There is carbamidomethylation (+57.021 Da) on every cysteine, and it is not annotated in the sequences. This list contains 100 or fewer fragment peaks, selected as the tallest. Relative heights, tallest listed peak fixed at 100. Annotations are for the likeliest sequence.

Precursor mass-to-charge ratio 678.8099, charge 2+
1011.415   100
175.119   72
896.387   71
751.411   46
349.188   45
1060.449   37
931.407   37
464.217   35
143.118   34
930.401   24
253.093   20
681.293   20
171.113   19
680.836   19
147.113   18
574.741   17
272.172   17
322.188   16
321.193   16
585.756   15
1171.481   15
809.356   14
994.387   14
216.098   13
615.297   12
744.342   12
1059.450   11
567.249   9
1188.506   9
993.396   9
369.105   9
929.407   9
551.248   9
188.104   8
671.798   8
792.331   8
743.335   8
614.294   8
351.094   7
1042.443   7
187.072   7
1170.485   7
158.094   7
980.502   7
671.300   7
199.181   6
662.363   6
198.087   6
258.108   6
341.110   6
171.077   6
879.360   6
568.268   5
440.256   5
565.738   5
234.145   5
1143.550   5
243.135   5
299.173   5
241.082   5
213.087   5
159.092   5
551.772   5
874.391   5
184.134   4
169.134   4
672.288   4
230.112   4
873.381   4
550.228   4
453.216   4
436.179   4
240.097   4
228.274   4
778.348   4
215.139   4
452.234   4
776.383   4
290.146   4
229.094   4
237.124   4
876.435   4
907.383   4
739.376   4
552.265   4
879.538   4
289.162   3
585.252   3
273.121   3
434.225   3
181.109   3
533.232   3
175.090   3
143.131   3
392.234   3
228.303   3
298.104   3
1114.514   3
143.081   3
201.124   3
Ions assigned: 175.12: y1 +R, 322.19: y2 +F, 614.29: y4 +YE, 929.41: y7 +GEE, 171.11: b2 +GL, 299.17: b3 +Q, 158.09: y1-NH3, 143.12: a2
Sequence: GLQEGEEYEFR (95%)
Modified residues: none
Monoisotopic mass: 1355.5994 Da
Precursor error: +4.3 ppm
Backbone bonds with an ion: 6 of 10
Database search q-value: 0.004
Measured neutral mass: 1355.605 Da
Residues the ladder does not order: G1-L2, G5-E7, Y8-E9

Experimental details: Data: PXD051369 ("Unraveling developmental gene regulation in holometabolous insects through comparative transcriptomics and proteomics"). Biological source: Bombyx mori. Sample details: material: whole animal; time: egg, freshly laid (white); stage: egg. Proteolysis: trypsin. The instrument was Orbitrap Exploris 480, and the fragmentation method was HCD.